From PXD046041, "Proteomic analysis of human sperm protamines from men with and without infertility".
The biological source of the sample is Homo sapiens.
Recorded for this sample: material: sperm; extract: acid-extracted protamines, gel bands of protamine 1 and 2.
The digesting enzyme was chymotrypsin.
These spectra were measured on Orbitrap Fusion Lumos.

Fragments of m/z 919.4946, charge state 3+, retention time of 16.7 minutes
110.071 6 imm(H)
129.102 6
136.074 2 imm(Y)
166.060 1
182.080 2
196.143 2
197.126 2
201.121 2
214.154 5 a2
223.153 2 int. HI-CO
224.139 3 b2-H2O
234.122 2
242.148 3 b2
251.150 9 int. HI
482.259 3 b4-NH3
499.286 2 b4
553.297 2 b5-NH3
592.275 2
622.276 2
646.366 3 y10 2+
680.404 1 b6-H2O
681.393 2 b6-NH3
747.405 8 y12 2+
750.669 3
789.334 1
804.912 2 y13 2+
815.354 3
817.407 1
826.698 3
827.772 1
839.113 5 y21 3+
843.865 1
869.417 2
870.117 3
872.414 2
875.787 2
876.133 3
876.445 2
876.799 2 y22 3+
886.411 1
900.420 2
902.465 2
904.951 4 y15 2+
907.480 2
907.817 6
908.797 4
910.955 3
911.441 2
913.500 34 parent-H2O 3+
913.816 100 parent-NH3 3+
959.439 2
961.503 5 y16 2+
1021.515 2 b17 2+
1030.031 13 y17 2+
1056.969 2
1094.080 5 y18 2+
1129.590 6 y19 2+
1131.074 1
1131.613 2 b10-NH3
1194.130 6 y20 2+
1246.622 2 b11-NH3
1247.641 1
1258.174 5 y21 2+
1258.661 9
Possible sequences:
1) QLKEAKHIAEDSDRKYEEVARKL [very strong, 99%]
Chemical formula: C119H198N36O39; Precursor mass error: +0.1 ppm; Explained intensity: 74%; Cleavages seen: 12 of 22; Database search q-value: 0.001; Protein's organism: Homo sapiens; Stretches of unproven order: A9-E10, S12-D13, R14-E17, E18-L23